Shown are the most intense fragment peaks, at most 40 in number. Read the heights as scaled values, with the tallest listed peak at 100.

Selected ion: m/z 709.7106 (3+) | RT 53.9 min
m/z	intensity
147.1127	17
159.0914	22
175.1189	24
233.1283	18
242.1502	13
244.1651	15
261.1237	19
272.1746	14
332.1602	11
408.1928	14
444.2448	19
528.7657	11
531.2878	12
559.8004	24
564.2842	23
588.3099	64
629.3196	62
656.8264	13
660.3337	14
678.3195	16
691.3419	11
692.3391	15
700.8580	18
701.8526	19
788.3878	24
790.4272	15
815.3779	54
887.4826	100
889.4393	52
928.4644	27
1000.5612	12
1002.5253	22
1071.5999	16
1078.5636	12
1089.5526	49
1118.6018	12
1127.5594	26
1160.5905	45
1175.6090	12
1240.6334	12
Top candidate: RAGEQSWIQALPSVAKEEK, probability 0.90
Calculated monoisotopic mass: 2126.1120 Da | Error: -1.0 ppm | Share of listed intensity explained: 38% | Bond coverage: 7 of 18 | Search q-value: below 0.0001 | Organism: Mus musculus | Measured neutral mass: 2126.110 Da
Peak assignments:
147.1127	17	y1
159.0914	22	Imm-W
175.1189	24	unknown
233.1283	18	unknown
242.1502	13	unknown
244.1651	15	unknown
261.1237	19	unknown
272.1746	14	unknown
332.1602	11	unknown
408.1928	14	b7^2
444.2448	19	y8^2
528.7657	11	b9^2
531.2878	12	unknown
559.8004	24	unknown
564.2842	23	b10^2
588.3099	64	unknown
629.3196	62	unknown
656.8264	13	unknown
660.3337	14	unknown
678.3195	16	unknown
691.3419	11	unknown
692.3391	15	unknown
700.8580	18	unknown
701.8526	19	unknown
788.3878	24	unknown
790.4272	15	y7
815.3779	54	b7
887.4826	100	y8
889.4393	52	unknown
928.4644	27	b8
1000.5612	12	y9
1002.5253	22	unknown
1071.5999	16	y10
1078.5636	12	unknown
1089.5526	49	unknown
1118.6018	12	unknown
1127.5594	26	b10
1160.5905	45	unknown
1175.6090	12	unknown
1240.6334	12	b11

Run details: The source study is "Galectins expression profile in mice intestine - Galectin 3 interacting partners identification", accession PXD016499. The sample comes from Mus musculus. Experimental condition: strain: C57BL/6; material: jejunum enterocytes. Enzyme used for proteolysis: trypsin. Peptides were fragmented with HCD.